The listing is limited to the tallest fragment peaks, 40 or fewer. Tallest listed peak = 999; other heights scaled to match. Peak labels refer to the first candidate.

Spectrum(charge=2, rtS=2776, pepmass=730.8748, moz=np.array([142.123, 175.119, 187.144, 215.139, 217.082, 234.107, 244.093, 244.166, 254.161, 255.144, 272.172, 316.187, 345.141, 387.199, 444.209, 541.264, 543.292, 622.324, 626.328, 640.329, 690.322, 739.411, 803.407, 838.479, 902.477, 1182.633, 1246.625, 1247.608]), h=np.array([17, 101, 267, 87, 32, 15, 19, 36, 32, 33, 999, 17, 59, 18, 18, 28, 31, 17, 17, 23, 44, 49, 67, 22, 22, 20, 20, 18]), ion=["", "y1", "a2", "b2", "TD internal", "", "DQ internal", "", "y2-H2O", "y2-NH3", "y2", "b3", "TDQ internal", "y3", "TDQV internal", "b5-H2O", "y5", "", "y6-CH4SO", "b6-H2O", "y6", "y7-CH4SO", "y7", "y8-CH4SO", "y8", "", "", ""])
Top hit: TITDQVLM[Oxidation]GVDPR (confidence 0.99)
Modifications: oxidation on M8
Calculated mass: 1459.7341 Da
Intensity explained: 93%
Bonds covered: 9 of 12
Source protein: Apoptosis facilitator Bcl-2-like protein 14 (BCL2L14, Q9BZR8)
Position in protein: 248-260
Observed mass: 1459.735 Da
Order not fixed by the main ion series: T1-I2, D4-Q5, G9-V10

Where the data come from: Material from Homo sapiens was analysed. Proteins were proteolysed with trypsin. Fragmentation = HCD.